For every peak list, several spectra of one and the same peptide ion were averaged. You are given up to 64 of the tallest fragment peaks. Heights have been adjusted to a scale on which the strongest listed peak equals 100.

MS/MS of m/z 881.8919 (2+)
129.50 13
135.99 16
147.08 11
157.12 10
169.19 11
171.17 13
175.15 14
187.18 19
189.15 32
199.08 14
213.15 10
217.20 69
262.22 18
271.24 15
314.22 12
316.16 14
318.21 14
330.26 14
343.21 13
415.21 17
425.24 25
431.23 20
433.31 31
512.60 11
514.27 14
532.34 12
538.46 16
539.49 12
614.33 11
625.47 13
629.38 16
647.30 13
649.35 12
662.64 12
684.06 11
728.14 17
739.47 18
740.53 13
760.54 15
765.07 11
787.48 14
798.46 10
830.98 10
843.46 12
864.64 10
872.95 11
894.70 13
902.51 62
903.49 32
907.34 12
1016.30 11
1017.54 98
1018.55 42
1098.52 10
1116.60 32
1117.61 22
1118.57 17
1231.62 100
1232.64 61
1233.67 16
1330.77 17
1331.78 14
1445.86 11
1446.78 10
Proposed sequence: SETDVDVDYNSLYSR
Probability: 99%
Modified residues: none | Calculated monoisotopic mass: 1761.7693 Da | Bonds covered: 13 of 14 | Residues whose order the peaks leave open: S1-E2
Fragment annotation:
1231.62 → y10
1017.54 → y8
217.20 → b2
902.51 → y7
1232.64 → y10 13C
1018.55 → y8 13C
189.15 → a2
1116.60 → y9
903.49 → y7 13C
433.31 → b4
425.24 → y3
1117.61 → y9 13C
262.22 → y2
739.47 → y6
415.21 → b4-18
1330.77 → y11
629.38 → b6-18
538.46 → y4
1331.78 → y11 13C
318.21 → b3
175.15 → y1
199.08 → b2-18
514.27 → b5-18
647.30 → b6
625.47 → y5
843.46 → b8-18
532.34 → b5
1445.86 → y12
872.95 → precursor-18^2
157.12 → y1-18
1446.78 → y12 13C

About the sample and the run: Sample organism: Zea mays. Fragmentation = HCD. Fragment tolerance: 0.5 m/z.